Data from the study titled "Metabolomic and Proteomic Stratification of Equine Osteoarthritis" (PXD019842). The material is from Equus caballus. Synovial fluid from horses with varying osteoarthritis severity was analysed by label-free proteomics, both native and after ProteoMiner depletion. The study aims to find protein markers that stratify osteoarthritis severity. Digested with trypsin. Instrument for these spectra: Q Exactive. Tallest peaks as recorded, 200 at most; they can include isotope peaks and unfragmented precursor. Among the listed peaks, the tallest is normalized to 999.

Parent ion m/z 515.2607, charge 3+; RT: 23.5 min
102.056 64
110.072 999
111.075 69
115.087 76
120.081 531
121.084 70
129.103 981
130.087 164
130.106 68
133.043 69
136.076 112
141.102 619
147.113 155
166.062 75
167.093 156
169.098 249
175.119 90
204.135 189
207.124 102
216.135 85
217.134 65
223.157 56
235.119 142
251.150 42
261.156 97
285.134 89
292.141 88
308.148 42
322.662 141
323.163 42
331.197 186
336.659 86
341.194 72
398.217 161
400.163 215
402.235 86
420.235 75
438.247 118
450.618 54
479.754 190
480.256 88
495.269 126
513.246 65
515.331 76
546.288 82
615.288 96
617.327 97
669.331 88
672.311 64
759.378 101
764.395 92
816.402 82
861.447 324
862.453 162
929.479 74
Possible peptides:
- SKDFHLFSSPH[+57.0215]GK (0.65)
Labelled peaks: 147.113: y1, 204.135: y2, 398.217: y3, 495.269: y4, 669.331: y6, 816.402: y7, 929.479: y8, 216.135: b2, 615.288: b5, 308.148: b5++, 129.103: y1-H2O, 130.087: y1-NH3, 400.163: DFH internal, 513.246: DFHL internal, 110.072: immonium H, 120.081: immonium F, 111.075: immonium H M+1, 121.084: immonium F M+1, 130.106: y1-H2O M+1